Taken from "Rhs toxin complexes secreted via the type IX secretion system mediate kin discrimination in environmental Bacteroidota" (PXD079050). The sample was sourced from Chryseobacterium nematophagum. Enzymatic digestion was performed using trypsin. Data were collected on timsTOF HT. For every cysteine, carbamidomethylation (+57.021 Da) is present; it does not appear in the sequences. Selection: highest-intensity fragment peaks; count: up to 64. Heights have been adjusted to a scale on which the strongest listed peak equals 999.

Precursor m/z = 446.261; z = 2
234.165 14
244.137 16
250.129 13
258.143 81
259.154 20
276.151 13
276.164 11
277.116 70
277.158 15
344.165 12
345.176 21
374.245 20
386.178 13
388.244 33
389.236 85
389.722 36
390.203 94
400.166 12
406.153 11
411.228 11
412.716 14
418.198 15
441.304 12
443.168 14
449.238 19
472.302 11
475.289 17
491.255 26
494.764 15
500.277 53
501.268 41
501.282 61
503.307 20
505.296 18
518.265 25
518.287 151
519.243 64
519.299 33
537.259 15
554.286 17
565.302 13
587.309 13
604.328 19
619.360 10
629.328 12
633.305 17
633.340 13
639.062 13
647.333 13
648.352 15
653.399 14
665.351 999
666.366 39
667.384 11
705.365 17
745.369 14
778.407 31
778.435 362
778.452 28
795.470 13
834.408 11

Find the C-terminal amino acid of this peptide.
Lysine, i.e. K.

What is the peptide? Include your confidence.
LLFEIEK 99%

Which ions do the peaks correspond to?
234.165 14 ?
244.137 16 ?
250.129 13 ?
258.143 81 y2-H2O
259.154 20 ?
276.151 13 y2
276.164 11 ?
277.116 70 int FE
277.158 15 ?
344.165 12 ?
345.176 21 ?
374.245 20 b3
386.178 13 ?
388.244 33 ?
389.236 85 y3
389.722 36 y6++
390.203 94 int LFE
400.166 12 ?
406.153 11 ?
411.228 11 ?
412.716 14 ?
418.198 15 ?
441.304 12 ?
443.168 14 ?
449.238 19 ?
472.302 11 ?
475.289 17 ?
491.255 26 ?
494.764 15 ?
500.277 53 y4-H2O
501.268 41 ?
501.282 61 ?
503.307 20 ?
505.296 18 ?
518.265 25 ?
518.287 151 y4
519.243 64 int FEIE
519.299 33 ?
537.259 15 ?
554.286 17 ?
565.302 13 ?
587.309 13 ?
604.328 19 ?
619.360 10 ?
629.328 12 ?
633.305 17 ?
633.340 13 ?
639.062 13 ?
647.333 13 y5-H2O
648.352 15 ?
653.399 14 ?
665.351 999 y5
666.366 39 ?
667.384 11 ?
705.365 17 ?
745.369 14 ?
778.407 31 ?
778.435 362 y6
778.452 28 ?
795.470 13 ?
834.408 11 ?

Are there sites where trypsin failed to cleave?
No missed cleavages.

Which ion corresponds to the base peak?
m/z 665.351 corresponds to y5, i.e. the last 5 residues (FEIEK), charge 1+.

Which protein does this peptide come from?
Dihydroorotase (D1632_04450, A0A3M7LFV7), residues 439 to 445; number of other genes with the same peptide: 1.

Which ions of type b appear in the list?
b3.